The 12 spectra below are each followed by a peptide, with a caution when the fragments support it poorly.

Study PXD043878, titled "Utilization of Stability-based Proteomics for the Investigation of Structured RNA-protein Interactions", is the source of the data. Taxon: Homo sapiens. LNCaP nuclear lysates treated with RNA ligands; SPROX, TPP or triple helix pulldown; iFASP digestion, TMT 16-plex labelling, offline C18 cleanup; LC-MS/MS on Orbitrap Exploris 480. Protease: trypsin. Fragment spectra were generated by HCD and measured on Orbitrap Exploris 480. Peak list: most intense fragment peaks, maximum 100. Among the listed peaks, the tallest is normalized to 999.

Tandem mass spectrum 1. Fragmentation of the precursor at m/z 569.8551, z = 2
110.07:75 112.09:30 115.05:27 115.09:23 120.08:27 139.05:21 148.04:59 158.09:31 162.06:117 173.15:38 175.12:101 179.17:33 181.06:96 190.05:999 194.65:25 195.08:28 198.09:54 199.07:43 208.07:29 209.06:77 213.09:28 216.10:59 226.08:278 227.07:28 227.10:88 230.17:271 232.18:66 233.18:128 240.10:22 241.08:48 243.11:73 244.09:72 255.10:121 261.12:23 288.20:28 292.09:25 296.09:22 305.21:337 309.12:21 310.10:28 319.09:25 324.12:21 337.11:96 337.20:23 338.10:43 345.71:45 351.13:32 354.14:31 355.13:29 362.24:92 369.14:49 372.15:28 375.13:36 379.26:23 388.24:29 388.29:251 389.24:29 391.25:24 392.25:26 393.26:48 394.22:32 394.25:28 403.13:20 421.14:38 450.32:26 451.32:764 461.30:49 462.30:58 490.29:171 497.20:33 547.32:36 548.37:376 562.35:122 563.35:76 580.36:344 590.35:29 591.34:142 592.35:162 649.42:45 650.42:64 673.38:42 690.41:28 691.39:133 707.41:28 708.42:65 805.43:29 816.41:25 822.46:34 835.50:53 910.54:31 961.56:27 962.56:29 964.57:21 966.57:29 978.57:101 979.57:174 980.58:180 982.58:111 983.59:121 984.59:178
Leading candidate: not identified

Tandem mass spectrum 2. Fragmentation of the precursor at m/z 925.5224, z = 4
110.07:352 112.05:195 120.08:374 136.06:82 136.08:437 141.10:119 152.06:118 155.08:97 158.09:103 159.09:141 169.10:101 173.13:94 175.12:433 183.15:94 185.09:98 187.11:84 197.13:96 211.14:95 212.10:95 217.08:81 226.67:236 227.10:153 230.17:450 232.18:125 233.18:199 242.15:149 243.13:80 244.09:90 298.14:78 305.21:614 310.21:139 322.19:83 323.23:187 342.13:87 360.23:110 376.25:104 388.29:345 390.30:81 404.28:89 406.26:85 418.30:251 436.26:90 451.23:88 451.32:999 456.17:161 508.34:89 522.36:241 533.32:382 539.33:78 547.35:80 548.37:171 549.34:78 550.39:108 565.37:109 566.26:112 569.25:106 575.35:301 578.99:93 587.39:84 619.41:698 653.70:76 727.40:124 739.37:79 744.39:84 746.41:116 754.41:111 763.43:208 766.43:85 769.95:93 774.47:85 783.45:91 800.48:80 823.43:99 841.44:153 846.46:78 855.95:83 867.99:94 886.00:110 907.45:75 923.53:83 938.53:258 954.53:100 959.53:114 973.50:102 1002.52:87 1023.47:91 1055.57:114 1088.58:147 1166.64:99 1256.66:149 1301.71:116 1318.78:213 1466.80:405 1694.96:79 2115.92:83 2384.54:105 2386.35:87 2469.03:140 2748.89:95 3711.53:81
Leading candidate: (+304.21)-TYNASITLQQQLK(+304.21)ELTAPDENIPAK(+304.21) (prob. 0.90)
Share of listed intensity explained: 27%; Protein's organism: Homo sapiens; Order taken from the database: Y2-A4, L8-I22
Fragment matches: y1 (451.32), y3 (619.41), tag ion (305.21), immonium Y (136.08), y2 (522.36), internal PDEN (456.17), b5 (841.44), y3++ (310.21), b7 (1055.57), b4 (754.41), internal PDENI (569.25), b6 (954.53), b5-H2O (823.43), internal PDE (342.13), y16-NH3 (2386.35), b1 (406.26)

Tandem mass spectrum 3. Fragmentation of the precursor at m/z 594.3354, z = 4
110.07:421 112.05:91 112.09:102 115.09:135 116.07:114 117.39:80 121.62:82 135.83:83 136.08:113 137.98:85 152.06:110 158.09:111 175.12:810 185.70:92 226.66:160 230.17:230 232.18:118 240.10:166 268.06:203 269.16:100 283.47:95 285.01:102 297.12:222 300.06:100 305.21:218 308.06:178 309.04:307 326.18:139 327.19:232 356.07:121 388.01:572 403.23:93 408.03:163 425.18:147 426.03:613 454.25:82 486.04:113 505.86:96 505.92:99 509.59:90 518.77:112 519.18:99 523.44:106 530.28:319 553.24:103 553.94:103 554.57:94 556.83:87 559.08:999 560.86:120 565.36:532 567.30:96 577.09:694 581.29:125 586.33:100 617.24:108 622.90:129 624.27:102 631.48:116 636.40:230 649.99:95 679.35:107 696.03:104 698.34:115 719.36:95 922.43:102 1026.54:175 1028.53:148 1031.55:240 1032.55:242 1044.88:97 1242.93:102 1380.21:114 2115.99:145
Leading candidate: none found

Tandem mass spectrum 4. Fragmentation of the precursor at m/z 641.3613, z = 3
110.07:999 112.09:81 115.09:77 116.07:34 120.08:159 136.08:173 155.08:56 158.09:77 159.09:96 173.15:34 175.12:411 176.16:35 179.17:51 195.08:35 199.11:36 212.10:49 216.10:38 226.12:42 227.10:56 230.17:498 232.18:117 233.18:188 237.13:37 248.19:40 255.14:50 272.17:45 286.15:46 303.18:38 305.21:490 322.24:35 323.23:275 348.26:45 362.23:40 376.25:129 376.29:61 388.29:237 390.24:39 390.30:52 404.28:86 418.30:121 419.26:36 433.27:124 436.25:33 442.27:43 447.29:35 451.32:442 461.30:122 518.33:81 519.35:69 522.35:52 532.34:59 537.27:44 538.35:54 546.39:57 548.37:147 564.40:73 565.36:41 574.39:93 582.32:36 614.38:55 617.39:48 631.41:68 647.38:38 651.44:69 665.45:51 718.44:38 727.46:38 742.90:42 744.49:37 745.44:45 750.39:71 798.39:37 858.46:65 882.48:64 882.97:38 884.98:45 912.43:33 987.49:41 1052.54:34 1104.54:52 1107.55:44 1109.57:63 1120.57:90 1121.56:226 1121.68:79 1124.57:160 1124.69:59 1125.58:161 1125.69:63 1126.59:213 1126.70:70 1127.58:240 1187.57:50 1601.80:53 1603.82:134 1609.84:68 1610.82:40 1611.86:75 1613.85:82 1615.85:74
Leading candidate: (+304.21)-QVVLHTPRPCSQPR (prob. 0.60) or another sequence or form (prob. 0.40)
Fragment matches: immonium H (110.07), tag ion (305.21), y1 (175.12), b1 (433.27), immonium R-NH3 (112.09), y1-NH3 (158.09), b3 (631.41), b2 (532.34), b3-NH3 (614.38), y2-NH3 (255.14), y2 (272.17), b4-NH3 (727.46), b4 (744.49)

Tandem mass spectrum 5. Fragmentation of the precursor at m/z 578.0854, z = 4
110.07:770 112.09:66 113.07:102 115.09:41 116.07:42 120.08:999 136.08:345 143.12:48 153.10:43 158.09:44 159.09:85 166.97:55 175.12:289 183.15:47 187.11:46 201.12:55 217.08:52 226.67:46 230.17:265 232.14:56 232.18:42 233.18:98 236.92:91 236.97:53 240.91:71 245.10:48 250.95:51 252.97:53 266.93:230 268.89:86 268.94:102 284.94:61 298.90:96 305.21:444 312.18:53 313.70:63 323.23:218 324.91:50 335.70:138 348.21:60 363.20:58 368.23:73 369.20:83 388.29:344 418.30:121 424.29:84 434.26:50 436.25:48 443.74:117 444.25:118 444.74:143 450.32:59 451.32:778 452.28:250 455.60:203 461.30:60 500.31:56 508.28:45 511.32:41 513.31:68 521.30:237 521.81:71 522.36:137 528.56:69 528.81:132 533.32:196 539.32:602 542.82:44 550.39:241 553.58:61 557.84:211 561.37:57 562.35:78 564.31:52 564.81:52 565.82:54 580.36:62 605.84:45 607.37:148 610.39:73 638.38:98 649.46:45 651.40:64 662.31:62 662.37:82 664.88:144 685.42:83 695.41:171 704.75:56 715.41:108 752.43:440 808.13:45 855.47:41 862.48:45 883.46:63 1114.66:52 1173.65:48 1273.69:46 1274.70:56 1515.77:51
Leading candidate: no confident match

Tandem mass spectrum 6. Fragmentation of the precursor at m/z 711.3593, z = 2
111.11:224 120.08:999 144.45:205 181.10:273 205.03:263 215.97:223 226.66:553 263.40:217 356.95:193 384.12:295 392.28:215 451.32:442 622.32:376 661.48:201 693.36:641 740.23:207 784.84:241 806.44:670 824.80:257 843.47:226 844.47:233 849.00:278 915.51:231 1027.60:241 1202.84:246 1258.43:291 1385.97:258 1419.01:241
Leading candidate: none found

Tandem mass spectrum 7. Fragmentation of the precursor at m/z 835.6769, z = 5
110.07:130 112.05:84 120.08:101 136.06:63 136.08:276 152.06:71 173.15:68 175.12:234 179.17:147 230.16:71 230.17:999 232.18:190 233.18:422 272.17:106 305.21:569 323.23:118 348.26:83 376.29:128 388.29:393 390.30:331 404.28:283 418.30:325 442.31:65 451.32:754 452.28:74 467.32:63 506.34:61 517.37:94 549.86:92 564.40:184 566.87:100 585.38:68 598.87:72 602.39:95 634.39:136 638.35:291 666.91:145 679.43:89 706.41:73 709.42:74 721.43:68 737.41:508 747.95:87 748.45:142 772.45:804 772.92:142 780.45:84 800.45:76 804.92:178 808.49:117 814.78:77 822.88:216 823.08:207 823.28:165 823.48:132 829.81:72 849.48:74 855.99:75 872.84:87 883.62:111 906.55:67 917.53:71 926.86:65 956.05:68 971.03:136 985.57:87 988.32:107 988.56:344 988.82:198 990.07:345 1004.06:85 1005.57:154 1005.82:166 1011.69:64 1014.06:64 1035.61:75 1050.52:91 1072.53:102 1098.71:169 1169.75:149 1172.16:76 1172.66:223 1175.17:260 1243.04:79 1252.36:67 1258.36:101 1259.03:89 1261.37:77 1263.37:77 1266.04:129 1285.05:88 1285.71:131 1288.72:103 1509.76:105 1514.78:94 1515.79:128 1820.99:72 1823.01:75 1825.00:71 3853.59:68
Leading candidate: no peptide assigned

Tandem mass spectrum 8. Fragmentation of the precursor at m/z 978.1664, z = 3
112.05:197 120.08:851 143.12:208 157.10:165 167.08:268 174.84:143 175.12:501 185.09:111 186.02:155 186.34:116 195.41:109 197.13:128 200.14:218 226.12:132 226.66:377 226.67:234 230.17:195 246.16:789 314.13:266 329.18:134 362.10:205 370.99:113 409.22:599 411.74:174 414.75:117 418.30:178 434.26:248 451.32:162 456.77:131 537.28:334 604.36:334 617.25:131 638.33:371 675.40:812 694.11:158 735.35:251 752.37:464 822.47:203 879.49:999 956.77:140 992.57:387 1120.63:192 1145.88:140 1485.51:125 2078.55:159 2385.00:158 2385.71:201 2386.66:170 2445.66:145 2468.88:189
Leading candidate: no peptide assigned

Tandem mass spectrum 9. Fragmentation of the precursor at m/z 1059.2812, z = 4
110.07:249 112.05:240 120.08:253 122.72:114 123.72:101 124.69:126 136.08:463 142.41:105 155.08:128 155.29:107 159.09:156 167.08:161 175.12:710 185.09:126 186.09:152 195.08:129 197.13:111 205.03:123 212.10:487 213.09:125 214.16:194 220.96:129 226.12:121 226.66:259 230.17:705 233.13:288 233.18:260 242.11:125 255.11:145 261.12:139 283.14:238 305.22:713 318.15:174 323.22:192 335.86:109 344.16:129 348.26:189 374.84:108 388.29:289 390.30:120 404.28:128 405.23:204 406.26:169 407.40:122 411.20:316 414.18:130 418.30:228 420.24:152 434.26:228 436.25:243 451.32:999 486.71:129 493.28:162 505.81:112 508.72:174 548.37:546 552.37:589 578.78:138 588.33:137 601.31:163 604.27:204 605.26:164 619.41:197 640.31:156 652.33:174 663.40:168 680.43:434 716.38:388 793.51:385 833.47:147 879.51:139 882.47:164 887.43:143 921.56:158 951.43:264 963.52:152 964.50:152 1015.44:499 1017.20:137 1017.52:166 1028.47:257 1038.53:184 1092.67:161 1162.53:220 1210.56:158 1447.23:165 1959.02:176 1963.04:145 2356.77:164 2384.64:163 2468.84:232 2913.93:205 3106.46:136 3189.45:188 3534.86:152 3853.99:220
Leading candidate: no confident match

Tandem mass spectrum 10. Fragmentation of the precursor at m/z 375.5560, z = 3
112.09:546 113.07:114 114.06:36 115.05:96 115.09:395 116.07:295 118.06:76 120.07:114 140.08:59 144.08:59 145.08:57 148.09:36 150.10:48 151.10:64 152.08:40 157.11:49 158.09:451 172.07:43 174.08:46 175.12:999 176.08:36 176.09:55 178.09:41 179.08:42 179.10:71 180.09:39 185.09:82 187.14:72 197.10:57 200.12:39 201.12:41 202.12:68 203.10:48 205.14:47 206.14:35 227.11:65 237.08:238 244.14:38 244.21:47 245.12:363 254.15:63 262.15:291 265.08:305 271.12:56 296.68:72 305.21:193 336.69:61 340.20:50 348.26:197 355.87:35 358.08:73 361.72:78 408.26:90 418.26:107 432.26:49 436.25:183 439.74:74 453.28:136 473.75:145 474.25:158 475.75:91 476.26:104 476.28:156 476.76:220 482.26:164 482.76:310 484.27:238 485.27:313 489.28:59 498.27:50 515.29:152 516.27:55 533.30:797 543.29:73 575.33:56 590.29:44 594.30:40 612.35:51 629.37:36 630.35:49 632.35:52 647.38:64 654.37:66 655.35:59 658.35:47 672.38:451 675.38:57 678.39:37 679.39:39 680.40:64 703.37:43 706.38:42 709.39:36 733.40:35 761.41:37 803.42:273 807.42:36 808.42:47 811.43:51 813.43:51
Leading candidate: (+304.21)-MRGTISR (prob. 0.75) or another sequence or form (prob. 0.25)
Fragment matches: y1 (175.12), y5 (533.30), immonium R-NH3 (112.09), y6-NH3 (672.38), y1-NH3 (158.09), y2-NH3 (245.12), y2 (262.15), tag ion (305.21), b1 (436.25), y4 (476.28), y5-H2O (515.29), a1 (408.26), b2++ (296.68), y6-NH3++ (336.69), b2-NH3 (575.33), y5-NH3 (516.27), b3-NH3 (632.35), b5++ (432.26), y1-H2O (157.11), y2-H2O (244.14), b4-NH3 (733.40)

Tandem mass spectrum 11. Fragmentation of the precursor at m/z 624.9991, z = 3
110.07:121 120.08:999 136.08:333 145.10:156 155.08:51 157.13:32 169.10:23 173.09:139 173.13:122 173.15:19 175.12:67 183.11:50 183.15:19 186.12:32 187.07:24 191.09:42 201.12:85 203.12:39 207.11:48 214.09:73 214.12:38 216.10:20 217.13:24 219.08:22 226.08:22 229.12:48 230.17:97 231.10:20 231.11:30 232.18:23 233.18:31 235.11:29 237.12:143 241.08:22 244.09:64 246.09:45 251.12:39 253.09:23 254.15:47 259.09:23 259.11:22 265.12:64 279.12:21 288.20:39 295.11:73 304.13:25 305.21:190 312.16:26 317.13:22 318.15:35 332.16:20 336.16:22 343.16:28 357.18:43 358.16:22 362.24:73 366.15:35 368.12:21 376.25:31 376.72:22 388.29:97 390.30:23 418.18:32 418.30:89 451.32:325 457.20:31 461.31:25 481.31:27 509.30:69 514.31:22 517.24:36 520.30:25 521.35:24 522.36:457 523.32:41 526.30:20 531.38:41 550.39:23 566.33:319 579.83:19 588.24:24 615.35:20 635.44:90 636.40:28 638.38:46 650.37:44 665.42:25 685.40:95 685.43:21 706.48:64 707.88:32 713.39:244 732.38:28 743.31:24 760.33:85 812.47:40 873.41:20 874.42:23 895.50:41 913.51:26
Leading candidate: unidentified

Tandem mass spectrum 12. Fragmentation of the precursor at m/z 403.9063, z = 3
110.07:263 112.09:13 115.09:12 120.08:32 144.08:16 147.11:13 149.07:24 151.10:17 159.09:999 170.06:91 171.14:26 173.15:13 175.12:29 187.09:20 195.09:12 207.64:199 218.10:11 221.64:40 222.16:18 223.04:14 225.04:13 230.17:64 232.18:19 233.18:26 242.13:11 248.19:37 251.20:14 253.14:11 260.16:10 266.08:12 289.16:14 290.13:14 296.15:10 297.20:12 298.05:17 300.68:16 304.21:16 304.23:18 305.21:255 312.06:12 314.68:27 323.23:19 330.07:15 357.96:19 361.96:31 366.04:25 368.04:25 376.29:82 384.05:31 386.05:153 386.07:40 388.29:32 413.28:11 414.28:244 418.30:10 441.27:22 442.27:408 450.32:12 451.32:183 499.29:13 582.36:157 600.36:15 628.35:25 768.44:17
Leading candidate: none found